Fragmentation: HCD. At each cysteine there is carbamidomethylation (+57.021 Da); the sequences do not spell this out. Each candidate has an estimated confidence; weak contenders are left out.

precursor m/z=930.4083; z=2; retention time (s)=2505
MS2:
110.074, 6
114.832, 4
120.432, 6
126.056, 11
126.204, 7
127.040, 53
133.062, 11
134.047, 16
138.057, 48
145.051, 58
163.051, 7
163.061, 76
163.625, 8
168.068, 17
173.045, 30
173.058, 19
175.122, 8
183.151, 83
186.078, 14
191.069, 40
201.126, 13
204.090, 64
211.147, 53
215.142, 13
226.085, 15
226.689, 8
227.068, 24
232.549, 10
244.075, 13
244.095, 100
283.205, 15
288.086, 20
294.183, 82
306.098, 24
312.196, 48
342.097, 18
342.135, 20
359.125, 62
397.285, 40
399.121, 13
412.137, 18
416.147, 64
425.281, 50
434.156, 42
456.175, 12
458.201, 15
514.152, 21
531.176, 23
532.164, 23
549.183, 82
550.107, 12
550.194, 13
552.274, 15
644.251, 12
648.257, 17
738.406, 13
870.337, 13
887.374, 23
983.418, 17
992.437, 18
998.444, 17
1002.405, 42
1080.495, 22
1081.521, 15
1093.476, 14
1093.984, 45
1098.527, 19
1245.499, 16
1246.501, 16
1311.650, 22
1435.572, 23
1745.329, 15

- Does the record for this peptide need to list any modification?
  The answer is no.

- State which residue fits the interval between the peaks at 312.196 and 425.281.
  The interval measures 113.085 and matches leucine or isoleucine (L/I), residue mass 113.084.

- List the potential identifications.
  LTPLPEDNSMNVDQDGD (99%)

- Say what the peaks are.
  134.047 is y1 | 191.069 is y2 | 306.098 is y3 | 434.156 is y4 | 549.183 is y5 | 648.257 is y6 | 215.142 is b2 | 312.196 is b3 | 425.281 is b4 | 1098.527 is b10 | 1311.650 is b12 | 173.058 is y2-H2O | 288.086 is y3-H2O | 416.147 is y4-H2O | 531.176 is y5-H2O | 532.164 is y5-NH3 | 294.183 is b3-H2O | 397.285 is a4 | 342.135 is int(PED) | 359.125 is int(EDN) | 456.175 is int(PEDN) | 552.274 is int(PLPED)

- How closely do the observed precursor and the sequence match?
  With a calculated m/z of 930.4018, the error comes to +7.0 ppm.

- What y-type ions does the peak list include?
  y1, y2, y3, y4, y5 and y6.